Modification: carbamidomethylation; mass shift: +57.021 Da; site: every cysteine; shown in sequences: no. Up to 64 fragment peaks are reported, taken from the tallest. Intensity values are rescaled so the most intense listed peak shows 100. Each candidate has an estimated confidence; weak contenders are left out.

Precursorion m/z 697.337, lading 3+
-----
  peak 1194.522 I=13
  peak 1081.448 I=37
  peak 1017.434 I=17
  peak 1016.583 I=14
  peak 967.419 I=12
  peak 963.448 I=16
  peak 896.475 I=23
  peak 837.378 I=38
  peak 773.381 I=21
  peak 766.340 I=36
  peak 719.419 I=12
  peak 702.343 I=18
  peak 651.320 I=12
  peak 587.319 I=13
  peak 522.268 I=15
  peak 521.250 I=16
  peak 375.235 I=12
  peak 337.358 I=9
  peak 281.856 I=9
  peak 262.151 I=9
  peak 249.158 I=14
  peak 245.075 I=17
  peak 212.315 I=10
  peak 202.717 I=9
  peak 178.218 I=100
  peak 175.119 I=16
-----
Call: YIK[GG]MFVLDEADEM[Oxidation]LSR (almost certain)
Elemental formula: C91H144N22O30S2; Backbone bonds with an ion: 9 of 15; Protein match: Eukaryotic initiation factor 4A-I (EIF4A1, P60842); Position in protein: 175-190; Residues the ladder does not order: Y1-V6, D8-E9
Matched peaks: y7 at 837.378; y9 at 1081.448; y6 at 766.340; b6 at 896.475; y7-CH4SO at 773.381; y6-CH4SO at 702.343; internal-DE at 245.075; y1 at 175.119; y4 at 522.268; a2 at 249.158; y5-CH4SO at 587.319; y10 at 1194.522; y3 at 375.235; y5 at 651.320; y2 at 262.151

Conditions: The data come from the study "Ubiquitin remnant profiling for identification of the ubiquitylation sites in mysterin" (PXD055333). This one is from Homo sapiens. Recorded for this sample: strain: HEK293T; material: cells; genotype: mysterin ATPase mutant (K2426A/K2775A) overexpression; extract: K-ε-GG ubiquitin remnant peptide enrichment. The proteins were cleaved with trypsin. The spectra come from Orbitrap Fusion Lumos, and fragmentation was by HCD.